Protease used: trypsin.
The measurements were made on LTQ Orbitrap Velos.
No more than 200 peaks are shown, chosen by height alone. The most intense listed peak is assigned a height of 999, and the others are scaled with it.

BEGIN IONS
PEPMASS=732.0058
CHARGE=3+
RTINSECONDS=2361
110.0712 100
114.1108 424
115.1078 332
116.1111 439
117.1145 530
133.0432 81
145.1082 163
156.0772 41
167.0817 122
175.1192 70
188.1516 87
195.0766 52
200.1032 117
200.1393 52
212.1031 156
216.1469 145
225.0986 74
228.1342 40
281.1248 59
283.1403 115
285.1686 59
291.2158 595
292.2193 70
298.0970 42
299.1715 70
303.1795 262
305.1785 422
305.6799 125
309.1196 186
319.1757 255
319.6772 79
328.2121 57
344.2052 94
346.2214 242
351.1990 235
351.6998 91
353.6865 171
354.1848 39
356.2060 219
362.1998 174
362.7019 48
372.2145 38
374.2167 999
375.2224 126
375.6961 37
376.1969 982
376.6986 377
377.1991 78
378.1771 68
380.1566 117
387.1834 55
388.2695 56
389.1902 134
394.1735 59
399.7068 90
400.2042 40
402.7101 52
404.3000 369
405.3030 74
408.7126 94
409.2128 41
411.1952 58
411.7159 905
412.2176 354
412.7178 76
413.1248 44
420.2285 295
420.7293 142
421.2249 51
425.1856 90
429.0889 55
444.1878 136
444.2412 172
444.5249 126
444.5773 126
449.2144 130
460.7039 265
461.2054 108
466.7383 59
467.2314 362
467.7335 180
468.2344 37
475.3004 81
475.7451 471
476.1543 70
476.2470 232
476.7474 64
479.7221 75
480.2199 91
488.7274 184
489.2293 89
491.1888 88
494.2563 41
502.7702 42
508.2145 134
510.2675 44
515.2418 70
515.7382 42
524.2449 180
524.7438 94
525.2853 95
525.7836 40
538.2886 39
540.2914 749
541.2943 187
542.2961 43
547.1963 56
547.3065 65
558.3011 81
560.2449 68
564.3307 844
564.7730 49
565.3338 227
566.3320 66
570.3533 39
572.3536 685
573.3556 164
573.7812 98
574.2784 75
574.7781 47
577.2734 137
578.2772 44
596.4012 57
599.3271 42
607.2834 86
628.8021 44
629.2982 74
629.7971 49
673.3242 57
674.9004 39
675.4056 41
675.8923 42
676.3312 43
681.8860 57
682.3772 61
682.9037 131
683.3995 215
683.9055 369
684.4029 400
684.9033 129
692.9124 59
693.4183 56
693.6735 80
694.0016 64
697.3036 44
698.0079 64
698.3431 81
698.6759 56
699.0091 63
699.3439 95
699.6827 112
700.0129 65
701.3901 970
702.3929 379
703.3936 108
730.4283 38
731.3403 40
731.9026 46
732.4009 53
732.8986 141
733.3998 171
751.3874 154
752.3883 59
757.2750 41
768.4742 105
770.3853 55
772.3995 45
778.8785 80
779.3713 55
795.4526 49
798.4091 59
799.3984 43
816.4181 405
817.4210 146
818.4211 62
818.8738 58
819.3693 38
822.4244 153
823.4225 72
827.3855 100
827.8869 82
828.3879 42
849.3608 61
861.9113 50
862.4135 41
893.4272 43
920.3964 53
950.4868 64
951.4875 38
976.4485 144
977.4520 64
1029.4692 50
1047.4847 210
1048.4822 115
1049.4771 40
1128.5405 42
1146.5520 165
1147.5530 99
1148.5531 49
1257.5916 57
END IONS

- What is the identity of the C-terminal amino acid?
  Lysine, K.

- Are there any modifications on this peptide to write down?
  Yes. To report: an iTRAQ 4-plex tag on the N-terminus, phosphorylation on S5, carbamidomethylation on C12, carbamidomethylation on C15 and an iTRAQ 4-plex tag on K17.

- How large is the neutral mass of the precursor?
  The expression (m/z − 1.00728) × 3 evaluates to 2192.996 Da.

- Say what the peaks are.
  - 291.2158: y1 +K(itraq4)
- 404.3000: y2 +L
- 564.3307: y3 +C(cam)
- 701.3901: y4 +H
- 351.1990: y4 2+
- 816.4181: y5 +D
- 408.7126: y5 2+
- 976.4485: y6 +C(cam)
- 488.7274: y6 2+
- 1047.4847: y7 +A
- 524.2449: y7 2+
- 1146.5520: y8 +V
- 573.7812: y8 2+
- 673.3242: y10 2+ +AQ
- 778.8785: y12 2+ +PN
- 216.1469: b1 +(itraq4)-A
- 303.1795: b2 +S
- 374.2167: b3 +A
- 849.3608: b7
- 920.3964: b8 +A
- 547.3065: y3-NH3
- 798.4091: y5-H2O
- 799.3984: y5-NH3
- 399.7068: y5-H2O 2+
- 479.7221: y6-H2O 2+
- 480.2199: y6-NH3 2+
- 1029.4692: y7-H2O
- 515.2418: y7-H2O 2+
- 1128.5405: y8-H2O
- 564.7730: y8-H2O 2+
- 1257.5916: y9-NH3
- 628.8021: y9-H2O 2+
- 629.2982: y9-NH3 2+
- 861.9113: y14-H3PO4 2+
- 285.1686: b2-H2O
- 356.2060: b3-H2O
- 540.2914: b5-H3PO4
- 751.3874: b7-H3PO4
- 822.4244: b8-H3PO4
- 950.4868: b9-H3PO4
- 188.1516: a1
- 346.2214: a3
- 699.3439: prec-H3PO4 3+
- 200.1032: internal-AQ
- 200.1393: internal-QV-CO
- 212.1031: internal-PN
- 228.1342: internal-QV
- 283.1403: internal-PNA
- 298.0970: internal-HC(cam)
- 299.1715: internal-AQV
- 411.1952: internal-PNAQ
- 413.1248: internal-C(cam)DH
- 476.1543: internal-PS(ph)PN
- 510.2675: internal-PNAQV
- 547.1963: internal-PS(ph)PNA
- 110.0712: immonium H
- 133.0432: immonium C(cam)
- 145.1082: cleaved tag
- 114.1108: reporter ion
- 115.1078: reporter ion
- 116.1111: reporter ion
- 117.1145: reporter ion
- 292.2193: y1 iso1
- 351.6998: y4 2+ iso1
- 375.2224: b3 iso1
- 400.2042: y5-H2O 2+ iso1
- 405.3030: y2 iso1
- 409.2128: y5 2+ iso1
- 489.2293: y6 2+ iso1
- 515.7382: y7-H2O 2+ iso1
- 524.7438: y7 2+ iso1
- 541.2943: b5-H3PO4 iso1
- 542.2961: b5-H3PO4 iso2
- 565.3338: y3 iso1
- 566.3320: y3 iso2
- 574.2784: y8 2+ iso1
- 574.7781: y8 2+ iso2
- 629.7971: y9-NH3 2+ iso1
- 699.6827: prec-H3PO4 3+ iso1
- 700.0129: prec-H3PO4 3+ iso2
- 702.3929: y4 iso1
- 703.3936: y4 iso2
- 752.3883: b7-H3PO4 iso1
- 779.3713: y12 2+ iso1
- 817.4210: y5 iso1
- 818.4211: y5 iso2
- 823.4225: b8-H3PO4 iso1
- 862.4135: y14-H3PO4 2+ iso1
- 951.4875: b9-H3PO4 iso1
- 977.4520: y6 iso1
- 1048.4822: y7 iso1
- 1049.4771: y7 iso2
- 1147.5530: y8 iso1
- 1148.5531: y8 iso2

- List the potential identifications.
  {"(itraq4)-ASAPS(ph)PNAQVAC(cam)DHC(cam)LK(itraq4)": "near certain"}